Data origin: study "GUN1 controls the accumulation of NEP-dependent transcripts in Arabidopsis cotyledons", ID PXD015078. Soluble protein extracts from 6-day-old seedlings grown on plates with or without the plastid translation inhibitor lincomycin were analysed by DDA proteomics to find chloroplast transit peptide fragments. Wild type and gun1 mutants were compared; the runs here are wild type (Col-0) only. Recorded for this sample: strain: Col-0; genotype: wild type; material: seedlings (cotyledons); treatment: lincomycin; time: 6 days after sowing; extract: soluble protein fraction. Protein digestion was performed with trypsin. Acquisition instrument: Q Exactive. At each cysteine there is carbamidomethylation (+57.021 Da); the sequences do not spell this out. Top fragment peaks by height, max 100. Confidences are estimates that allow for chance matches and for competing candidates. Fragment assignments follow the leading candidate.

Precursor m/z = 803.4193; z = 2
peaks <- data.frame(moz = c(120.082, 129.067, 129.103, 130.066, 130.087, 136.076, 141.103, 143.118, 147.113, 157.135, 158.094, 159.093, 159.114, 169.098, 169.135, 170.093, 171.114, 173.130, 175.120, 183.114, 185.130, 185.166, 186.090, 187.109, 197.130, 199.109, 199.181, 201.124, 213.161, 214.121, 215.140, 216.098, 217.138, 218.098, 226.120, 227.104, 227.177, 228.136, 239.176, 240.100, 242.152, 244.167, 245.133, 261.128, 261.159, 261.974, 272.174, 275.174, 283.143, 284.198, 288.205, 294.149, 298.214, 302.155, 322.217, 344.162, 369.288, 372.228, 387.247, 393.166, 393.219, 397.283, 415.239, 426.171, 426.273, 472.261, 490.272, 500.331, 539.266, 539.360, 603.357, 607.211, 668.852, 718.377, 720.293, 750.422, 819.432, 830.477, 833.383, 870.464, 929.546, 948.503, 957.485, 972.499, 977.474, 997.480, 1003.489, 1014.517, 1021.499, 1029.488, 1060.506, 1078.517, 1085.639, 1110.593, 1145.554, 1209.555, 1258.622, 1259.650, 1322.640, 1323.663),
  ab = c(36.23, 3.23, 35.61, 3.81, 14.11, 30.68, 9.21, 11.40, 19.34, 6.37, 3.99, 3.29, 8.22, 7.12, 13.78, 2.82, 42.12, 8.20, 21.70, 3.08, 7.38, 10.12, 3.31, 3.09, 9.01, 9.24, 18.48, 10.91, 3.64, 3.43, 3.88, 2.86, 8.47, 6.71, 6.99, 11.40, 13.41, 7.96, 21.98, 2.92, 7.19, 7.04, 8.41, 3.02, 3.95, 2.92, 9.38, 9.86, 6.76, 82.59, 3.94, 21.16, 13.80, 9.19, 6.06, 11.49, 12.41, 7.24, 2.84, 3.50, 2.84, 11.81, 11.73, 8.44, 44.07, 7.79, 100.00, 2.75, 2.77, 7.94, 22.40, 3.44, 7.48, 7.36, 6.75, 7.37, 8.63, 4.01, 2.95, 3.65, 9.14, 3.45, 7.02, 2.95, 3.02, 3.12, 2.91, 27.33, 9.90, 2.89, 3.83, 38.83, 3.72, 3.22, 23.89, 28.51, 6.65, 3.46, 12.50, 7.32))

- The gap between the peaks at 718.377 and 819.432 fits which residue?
  It works out to 101.055, which fits threonine (T) (residue mass 101.048).

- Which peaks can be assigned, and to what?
  129.103 y1-H2O, 130.087 y1-NH3, 143.118 a2, 147.113 y1, 171.114 b2, 284.198 b3, 294.149 y2, 298.214 int(AII), 302.155 int(IMG), 369.288 a4, 393.219 y3, 397.283 b4, 415.239 int(IIMG), 426.273 y4-CH4SO, 472.261 y4-H2O, 490.272 y4, 539.360 y5-CH4SO, 603.357 y5, 718.377 y6, 819.432 y7, 870.464 y8-CH4SO, 1003.489 b10, 1014.517 y10-CH4SO, 1021.499 y9, 1060.506 y10-H2O, 1078.517 y10, 1145.554 y11-CH4SO, 1209.555 y11, 1322.640 y12

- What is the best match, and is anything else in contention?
  1. VAIIMGSDTDLPVM(+15.99)K, probability 0.99

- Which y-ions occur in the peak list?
  y1, y2, y3, y4, y5, y6, y7, y9, y10, y11 and y12.

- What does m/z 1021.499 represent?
  For m/z 1021.499, the assignment is y9: the last 9 residues (SDTDLPVMK), charge 1+.

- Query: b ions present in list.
  b2, b3, b4 and b10.